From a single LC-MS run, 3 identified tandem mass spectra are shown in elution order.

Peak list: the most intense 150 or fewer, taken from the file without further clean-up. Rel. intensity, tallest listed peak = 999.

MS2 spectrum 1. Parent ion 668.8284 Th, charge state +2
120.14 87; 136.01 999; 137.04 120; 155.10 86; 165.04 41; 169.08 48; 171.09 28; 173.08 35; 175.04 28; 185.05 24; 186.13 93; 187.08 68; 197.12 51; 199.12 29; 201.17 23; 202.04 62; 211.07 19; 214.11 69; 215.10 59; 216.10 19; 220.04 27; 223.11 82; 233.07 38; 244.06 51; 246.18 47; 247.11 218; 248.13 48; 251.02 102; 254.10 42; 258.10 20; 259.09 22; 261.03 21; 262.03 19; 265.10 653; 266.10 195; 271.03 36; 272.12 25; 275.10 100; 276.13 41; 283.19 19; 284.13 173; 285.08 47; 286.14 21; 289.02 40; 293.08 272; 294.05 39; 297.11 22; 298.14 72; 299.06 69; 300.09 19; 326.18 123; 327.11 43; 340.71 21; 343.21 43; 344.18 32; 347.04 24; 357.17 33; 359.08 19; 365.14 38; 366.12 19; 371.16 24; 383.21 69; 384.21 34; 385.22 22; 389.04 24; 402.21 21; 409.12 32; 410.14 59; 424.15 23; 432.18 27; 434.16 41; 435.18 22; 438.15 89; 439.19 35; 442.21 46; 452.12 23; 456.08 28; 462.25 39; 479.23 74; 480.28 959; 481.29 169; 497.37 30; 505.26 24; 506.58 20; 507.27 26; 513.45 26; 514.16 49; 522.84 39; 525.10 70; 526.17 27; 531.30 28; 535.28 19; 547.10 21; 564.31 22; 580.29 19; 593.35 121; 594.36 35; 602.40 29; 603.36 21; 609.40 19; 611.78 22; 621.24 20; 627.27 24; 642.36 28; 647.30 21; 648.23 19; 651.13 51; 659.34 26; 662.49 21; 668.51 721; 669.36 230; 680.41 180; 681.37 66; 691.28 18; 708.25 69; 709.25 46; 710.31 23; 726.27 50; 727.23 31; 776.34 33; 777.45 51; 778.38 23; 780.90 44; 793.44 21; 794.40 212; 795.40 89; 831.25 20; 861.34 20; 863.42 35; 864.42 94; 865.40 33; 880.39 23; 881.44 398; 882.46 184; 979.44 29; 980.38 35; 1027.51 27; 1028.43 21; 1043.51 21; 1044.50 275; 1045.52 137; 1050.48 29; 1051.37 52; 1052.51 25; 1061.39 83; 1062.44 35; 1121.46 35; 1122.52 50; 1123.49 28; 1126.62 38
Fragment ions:
136.01,imm(Y)
155.10,y1
265.10,a2
275.10,b2-H2O
284.13,y2
293.08,b2
383.21,y3
438.15,b3-H2O
439.19,b3-H2O M+1
456.08,b3
462.25,y4-H2O
480.28,y4
481.29,y4 M+1
593.35,y5
594.36,y5 M+1
680.41,y6
681.37,y6 M+1
726.27,b6-H2O
794.40,y7
795.40,y7 M+1
863.42,y8-H2O
864.42,y8-NH3
865.40,y8-NH3 M+1
881.44,y8
882.46,y8 M+1
1027.51,y9-NH3
1028.43,y9-NH3 M+1
1044.50,y9
1045.52,y9 M+1
Call: EYYSNSLPVEK[Label:13C(6)15N(2)] (confidence 0.99)
Modified residues: a heavy SILAC label on K11
Monoisotopic mass: 1335.6438 Da
Matched intensity: 50%
Bonds covered: 9 of 10
Species: Saccharomyces cerevisiae

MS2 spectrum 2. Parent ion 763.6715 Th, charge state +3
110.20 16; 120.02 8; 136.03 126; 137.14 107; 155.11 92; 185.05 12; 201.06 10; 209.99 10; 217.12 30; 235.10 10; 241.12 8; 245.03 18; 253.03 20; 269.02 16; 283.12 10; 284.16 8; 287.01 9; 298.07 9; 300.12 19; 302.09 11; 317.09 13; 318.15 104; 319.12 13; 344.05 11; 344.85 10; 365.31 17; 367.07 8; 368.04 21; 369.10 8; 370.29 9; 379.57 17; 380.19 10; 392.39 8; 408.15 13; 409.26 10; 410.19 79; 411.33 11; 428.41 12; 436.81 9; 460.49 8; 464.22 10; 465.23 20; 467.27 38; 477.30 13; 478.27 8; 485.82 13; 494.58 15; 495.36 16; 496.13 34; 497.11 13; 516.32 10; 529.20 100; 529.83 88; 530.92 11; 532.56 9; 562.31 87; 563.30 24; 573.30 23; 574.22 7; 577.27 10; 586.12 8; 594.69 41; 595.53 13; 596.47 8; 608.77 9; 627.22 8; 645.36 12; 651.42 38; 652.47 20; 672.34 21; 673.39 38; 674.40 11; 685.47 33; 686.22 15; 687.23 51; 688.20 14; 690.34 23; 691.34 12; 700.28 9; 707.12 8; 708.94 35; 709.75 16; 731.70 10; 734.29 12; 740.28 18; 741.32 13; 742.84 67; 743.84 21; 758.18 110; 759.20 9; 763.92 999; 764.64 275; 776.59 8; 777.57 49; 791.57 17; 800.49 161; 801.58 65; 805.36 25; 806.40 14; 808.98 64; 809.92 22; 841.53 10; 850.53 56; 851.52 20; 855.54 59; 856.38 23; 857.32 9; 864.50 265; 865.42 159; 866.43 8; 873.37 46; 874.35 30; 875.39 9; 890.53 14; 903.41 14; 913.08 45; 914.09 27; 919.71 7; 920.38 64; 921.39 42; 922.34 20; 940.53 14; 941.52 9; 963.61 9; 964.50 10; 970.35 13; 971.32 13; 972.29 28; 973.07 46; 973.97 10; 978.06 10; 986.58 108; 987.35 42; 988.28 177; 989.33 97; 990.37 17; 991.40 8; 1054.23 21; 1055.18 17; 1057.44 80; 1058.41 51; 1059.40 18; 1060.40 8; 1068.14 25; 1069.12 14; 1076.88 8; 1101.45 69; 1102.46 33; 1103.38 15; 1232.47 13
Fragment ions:
120.02,imm(F)
136.03,imm(Y)
155.11,y1
318.15,y2
410.19,b4
411.33,b4 M+1
465.23,y3
529.20,y8(2+) or y13-H2O(3+)
562.31,y4
563.30,y4 M+1
573.30,b5
574.22,b5 M+1
594.69,y9(2+)
651.42,y10(2+)
672.34,y5-H2O
673.39,y5-NH3
674.40,y5-NH3 M+1
685.47,b12(2+)
687.23,b6
688.20,b6 M+1
690.34,y5
691.34,y5 M+1
708.94,y11(2+)
740.28,b7-H2O
742.84,b13(2+)
800.49,b14(2+)
805.36,y6
806.40,y6 M+1
855.54,b15-H2O(2+)
864.50,b15(2+)
873.37,b8
874.35,b8 M+1
913.08,b16(2+)
920.38,y7
921.39,y7 M+1
986.58,b17(2+)
988.28,b9
989.33,b9 M+1
1057.44,y8
1058.41,y8 M+1
1068.14,b18(2+)
1101.45,b10
1102.46,b10 M+1
1232.47,b11
Call: R[Label:13C(6)15N(4)]GADYNADDLMHDDQPFYK[Label:13C(6)15N(2)] (confidence 0.99)
Modified residues: a heavy SILAC label on R1 and a heavy SILAC label on K19
Monoisotopic mass: 2287.9923 Da
Matched intensity: 43%
Bonds covered: 14 of 18
Species: Saccharomyces cerevisiae

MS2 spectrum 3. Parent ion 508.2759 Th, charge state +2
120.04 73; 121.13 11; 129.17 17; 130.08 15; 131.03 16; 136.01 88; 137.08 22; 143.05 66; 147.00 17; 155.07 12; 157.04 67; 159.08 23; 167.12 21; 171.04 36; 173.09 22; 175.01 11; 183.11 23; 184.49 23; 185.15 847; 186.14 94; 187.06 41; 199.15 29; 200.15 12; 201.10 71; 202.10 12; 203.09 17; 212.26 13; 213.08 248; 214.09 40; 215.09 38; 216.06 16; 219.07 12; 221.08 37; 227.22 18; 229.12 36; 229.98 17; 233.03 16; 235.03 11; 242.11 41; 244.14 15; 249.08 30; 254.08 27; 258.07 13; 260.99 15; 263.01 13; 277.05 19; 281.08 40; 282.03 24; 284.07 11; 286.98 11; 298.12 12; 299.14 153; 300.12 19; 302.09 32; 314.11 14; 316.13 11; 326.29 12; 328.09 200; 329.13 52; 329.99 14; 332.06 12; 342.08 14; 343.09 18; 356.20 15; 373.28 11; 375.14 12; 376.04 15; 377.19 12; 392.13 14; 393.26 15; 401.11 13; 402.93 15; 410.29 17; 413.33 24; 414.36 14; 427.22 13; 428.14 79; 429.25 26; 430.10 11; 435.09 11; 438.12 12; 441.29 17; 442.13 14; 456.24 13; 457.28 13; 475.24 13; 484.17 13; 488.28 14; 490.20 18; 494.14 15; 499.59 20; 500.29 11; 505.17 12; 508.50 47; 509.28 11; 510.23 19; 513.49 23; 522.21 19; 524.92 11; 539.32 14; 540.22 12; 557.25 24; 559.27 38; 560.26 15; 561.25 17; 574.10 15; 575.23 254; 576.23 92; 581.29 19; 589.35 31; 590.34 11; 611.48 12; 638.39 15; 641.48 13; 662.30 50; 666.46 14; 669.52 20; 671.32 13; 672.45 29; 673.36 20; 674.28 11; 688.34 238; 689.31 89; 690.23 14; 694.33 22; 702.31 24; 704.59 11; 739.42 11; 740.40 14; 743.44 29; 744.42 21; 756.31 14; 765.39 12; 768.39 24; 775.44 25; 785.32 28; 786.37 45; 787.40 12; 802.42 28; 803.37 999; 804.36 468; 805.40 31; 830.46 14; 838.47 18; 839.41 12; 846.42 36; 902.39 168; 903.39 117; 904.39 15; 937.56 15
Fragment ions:
120.04,imm(F)
167.12,y1-H2O
185.15,a2 or y1
213.08,b2
281.08,y2-H2O
299.14,y2
328.09,b3
428.14,y3
429.25,y3 M+1
557.25,y4-H2O
575.23,y4
576.23,y4 M+1
688.34,y5
689.31,y5 M+1
785.32,y6-H2O
786.37,y6-NH3
787.40,y6-NH3 M+1
803.37,y6
804.36,y6 M+1
902.39,y7
903.39,y7 M+1
Call: IVDIFENR[Label:13C(6)15N(4)] (confidence 0.99)
Modified residues: a heavy SILAC label on R8
Monoisotopic mass: 1014.5374 Da
Matched intensity: 61%
Bonds covered: 6 of 7
Species: Saccharomyces cerevisiae

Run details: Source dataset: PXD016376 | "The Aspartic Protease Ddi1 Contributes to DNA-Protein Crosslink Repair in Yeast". Taxonomy: Saccharomyces cerevisiae. Sample details: material: chromatin fraction. Digestion of the proteins employed trypsin. How were the spectra acquired? On Orbitrap Fusion, using HCD. Low-resolution MS/MS; allow 0.5 m/z on fragment masses.